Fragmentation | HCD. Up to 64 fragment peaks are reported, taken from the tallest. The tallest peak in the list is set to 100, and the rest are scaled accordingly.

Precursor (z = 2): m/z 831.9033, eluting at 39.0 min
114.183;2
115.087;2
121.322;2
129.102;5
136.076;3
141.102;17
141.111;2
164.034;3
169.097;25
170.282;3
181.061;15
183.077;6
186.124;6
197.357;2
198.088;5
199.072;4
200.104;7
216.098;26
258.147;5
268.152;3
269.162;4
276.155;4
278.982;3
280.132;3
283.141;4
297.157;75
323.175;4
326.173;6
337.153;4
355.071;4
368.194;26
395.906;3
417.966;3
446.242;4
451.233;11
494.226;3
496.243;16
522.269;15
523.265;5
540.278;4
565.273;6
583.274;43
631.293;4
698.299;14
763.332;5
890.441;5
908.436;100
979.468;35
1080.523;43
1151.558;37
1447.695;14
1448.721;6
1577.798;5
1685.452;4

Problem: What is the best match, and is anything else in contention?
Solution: SQPAQATAPLDSGYEK
Estimated confidence: 99%
Next best: none

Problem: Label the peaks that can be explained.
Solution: y(8) = 908.44, int. QPA = 297.16, b(6) = 583.27, b(11) = 1080.52, y(11) = 1151.56, y(9) = 979.47, b(2) = 216.10, int. PAQA = 368.19, int. PA = 169.10, int. PA-CO = 141.10, y(4) = 496.24, y(14) = 1447.70, y(6) = 698.30, int. AQ = 200.10, int. PLD = 326.17, b(6)-H2O = 565.27, b(2)-H2O = 198.09, y(2)-H2O = 258.15, y(8)-H2O = 890.44, y(1)-H2O = 129.10, b(2)-NH3 = 199.07, int. PAQATA = 540.28, y(2) = 276.16, b(5)-H2O = 494.23, Y immonium = 136.08

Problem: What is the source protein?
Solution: Interleukin-27 receptor subunit alpha (IL27RA, Q6UWB1), residues 600 to 615.

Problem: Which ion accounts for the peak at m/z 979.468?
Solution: m/z 979.468 represents y(9), namely the last 9 residues (APLDSGYEK), charge 1+.